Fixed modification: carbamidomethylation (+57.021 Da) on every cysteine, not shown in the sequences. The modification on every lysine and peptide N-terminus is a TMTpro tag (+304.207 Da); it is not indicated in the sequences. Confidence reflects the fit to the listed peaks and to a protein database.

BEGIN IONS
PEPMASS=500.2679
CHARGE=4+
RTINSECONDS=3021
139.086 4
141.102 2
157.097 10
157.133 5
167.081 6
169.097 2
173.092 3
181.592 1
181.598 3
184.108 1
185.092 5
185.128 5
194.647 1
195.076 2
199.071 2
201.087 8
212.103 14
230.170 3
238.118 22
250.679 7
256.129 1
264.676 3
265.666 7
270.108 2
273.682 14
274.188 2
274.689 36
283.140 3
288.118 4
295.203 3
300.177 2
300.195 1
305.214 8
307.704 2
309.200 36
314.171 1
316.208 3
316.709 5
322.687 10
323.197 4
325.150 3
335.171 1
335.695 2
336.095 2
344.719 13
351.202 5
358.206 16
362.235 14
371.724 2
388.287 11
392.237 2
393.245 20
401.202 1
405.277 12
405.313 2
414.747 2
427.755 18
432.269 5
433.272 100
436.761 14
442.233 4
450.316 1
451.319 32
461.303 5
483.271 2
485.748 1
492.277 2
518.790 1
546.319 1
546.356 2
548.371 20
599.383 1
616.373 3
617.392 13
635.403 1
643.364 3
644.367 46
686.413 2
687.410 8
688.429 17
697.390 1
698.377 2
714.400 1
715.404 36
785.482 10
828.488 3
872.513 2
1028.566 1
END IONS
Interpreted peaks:
internal-AP-CO: 141.102
internal-SP-CO: 157.097
internal-AL-CO: 157.133
internal-SP-H2O: 167.081
internal-AP: 169.097
internal-AE-CO: 173.092
internal-PN-CO: 184.108
internal-SP: 185.092
internal-AL: 185.128
internal-AE: 201.087
internal-PN: 212.103
internal-SPA-H2O: 238.118
internal-SPA: 256.129
internal-AES-H2O: 270.108
y2^2: 274.689
internal-APN: 283.140
internal-AES: 288.118
whole tag: 305.214
y3-H3PO4^2: 309.200
internal-LAE: 314.171
internal-PAS(ph): 336.095
y4-H3PO4^2: 344.719
b1: 362.235
y5-H3PO4^2: 393.245
internal-LAES: 401.202
a2: 405.277
b2: 433.272
y6-H3PO4^2: 436.761
y5^2: 442.233
y1: 451.319
y6^2: 485.748
y2: 548.371
a4: 616.373
y3-H3PO4: 617.392
b4: 644.367
a5: 687.410
y4-H3PO4: 688.429
b5-H2O: 697.390
b5-NH3: 698.377
b5: 715.404
y5-H3PO4: 785.482
b6: 828.488
y6-H3PO4: 872.513
b8: 1028.566
Leading candidate: GAPNALAESPAS(ph)PK
How sure: secure, 99%
Competing matches: none
Molecular formula: C72[13C]14H143N18[15N]4O29P; Precursor error: -2.8 ppm; Share of listed intensity explained: 76%; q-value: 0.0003; Source protein: Nascent polypeptide-associated complex subunit alpha, muscle-specific form (Naca, P70670); Protein positions: 1274-1287

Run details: The sample analysed here came from Mus musculus. The digestion used trypsin. These are HCD spectra.